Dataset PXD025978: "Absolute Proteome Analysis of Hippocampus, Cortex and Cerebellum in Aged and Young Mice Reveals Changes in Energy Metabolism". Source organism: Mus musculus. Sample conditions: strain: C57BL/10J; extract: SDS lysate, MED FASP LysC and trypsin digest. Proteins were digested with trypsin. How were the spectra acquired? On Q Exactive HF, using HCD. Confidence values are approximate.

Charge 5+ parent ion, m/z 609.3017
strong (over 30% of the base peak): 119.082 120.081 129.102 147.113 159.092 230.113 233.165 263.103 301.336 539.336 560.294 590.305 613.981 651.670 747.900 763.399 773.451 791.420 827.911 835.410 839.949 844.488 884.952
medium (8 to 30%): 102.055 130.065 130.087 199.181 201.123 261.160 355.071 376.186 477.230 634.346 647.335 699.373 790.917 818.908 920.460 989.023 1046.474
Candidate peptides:
1. TQLSRMQEDWIEEECHRVEAQLALK (low, 60%)
Identified fragments: 827.91: y14++; 763.40: y13++; 159.09: Imm-W; 230.11: b2; 147.11: y1; 129.10: y1-H2O; 634.35: y11++; 102.06: Imm-E; 818.91: y14-H2O++; 130.09: y1-NH3